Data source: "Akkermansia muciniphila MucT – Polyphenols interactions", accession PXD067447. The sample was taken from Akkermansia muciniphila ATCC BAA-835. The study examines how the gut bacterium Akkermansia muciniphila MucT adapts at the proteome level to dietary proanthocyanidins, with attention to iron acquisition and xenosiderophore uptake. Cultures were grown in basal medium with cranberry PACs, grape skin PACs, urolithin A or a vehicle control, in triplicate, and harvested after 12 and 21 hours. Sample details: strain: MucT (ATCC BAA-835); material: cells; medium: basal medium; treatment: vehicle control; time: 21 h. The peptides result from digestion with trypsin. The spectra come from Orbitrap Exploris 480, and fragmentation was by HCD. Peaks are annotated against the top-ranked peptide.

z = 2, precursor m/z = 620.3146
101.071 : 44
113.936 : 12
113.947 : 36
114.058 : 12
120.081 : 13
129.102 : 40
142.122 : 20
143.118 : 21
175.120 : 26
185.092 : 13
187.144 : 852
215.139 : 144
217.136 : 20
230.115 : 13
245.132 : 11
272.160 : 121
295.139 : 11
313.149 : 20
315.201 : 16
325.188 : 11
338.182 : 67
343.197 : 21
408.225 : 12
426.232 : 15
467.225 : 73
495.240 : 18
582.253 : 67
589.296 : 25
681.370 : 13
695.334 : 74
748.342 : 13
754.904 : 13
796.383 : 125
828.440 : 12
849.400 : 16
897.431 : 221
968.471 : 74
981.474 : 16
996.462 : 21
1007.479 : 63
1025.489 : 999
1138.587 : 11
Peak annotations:
  175.120 y1
  187.144 a2
  215.139 b2
  230.115 internal GAT
  272.160 b3
  315.201 a4
  325.188 b4-18
  338.182 y2
  343.197 b4
  426.232 b5-18
  467.225 y3
  582.253 y4
  695.334 y5
  796.383 y6
  897.431 y7
  968.471 y8
  1007.479 y9-18
  1025.489 y9
Proposed peptides:
- TIGATTLDEYR (confidence 99%)
Mods: none | Elemental formula: C53H86N14O20 | Error: +0.3 ppm | Matched intensity: 87% | Bonds covered: 9 of 10 | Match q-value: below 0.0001 | Protein: Chaperone protein ClpB (clpB, B2UQD4) | Residues: 309-319 | Protein's organism: Akkermansia muciniphila | Neutral mass: 1238.615 Da | Order not shown by the fragments: T1-I2